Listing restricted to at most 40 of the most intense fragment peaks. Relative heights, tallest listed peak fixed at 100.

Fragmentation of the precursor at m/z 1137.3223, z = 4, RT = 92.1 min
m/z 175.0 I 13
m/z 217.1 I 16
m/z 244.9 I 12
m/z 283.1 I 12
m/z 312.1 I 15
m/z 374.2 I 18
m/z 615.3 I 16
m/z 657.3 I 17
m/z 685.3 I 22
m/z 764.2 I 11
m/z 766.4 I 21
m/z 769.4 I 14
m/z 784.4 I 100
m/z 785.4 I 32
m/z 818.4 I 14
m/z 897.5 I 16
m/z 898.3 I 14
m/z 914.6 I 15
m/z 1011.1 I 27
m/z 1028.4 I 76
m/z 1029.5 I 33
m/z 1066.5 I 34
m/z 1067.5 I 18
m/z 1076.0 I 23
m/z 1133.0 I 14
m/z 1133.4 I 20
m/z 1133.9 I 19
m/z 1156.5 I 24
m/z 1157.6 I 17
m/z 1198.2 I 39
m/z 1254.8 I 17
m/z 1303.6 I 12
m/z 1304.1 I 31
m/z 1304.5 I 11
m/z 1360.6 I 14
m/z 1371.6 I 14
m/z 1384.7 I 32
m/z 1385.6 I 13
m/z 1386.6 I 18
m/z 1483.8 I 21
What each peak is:
y1 +R 175.0
y2 +H 312.1
y6 818.4
y8 +PI 1028.4
y9 +K 1156.5
y11 +NN 1384.7
y12 +V 1483.8
y16²⁺ 1011.1
y21²⁺ 1304.1
b6 685.3
b7 +V 784.4
b10 +PGQ 1066.5
b16²⁺ 914.6
b7-H2O 766.4
a6 657.3
y22²⁺ or y34³⁺ 1360.6
b7 13C 785.4
y8 13C 1029.5
b10 13C 1067.5
y9 13C 1157.6
y11 13C 1385.6
Possible sequences:
1. LHTDAFVPGQPFELQFLVLEN[Deamidated]EYQVFVNNKPIC[Carbamidomethyl]QFAHR (45%)
2. LHTDAFVPGQPFELQFLVLENEYQVFVNN[Deamidated]KPIC[Carbamidomethyl]QFAHR (15%)
3. LHTDAFVPGQPFELQFLVLENEYQ[Deamidated]VFVNNKPIC[Carbamidomethyl]QFAHR (10%)
4. LHTDAFVPGQPFELQFLVLENEYQVFVN[Deamidated]NKPIC[Carbamidomethyl]QFAHR (10%)
Observed mass: 4545.260 Da

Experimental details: Digestion: trypsin. Fragmentation by HCD. Fragments were measured at unit resolution, so match them within 0.5 m/z.